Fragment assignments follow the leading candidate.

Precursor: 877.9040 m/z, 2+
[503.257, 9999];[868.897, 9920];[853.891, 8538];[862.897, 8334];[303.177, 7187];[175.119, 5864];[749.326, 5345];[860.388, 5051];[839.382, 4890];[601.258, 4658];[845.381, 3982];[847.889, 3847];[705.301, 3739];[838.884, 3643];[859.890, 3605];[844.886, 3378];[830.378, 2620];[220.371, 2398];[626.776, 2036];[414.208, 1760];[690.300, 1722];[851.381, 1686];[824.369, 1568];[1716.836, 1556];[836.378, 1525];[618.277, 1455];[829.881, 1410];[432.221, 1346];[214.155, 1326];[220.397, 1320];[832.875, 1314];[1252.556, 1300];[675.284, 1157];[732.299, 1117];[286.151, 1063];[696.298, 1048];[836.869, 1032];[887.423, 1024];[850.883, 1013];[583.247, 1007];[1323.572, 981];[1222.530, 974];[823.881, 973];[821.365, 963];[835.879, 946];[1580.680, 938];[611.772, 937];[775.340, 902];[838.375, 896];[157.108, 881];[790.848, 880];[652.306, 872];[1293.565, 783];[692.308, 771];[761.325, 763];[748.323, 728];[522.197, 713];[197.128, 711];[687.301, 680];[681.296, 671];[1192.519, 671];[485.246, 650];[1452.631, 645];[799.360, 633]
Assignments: none made
Putative peptide: none found

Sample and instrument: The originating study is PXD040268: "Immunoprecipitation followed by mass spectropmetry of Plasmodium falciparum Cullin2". The analysed material came from Plasmodium falciparum 3D7. Sample details: material: asexual blood-stage parasites (saponin-isolated); genotype: PfCullin-2-cDDHA knock-in (HA-tagged); treatment: bait PfCullin-2-HA; extract: anti-HA immunoprecipitate. The protease here was trypsin. Mass spectrometer: Q Exactive HF. Fragmentation method: HCD.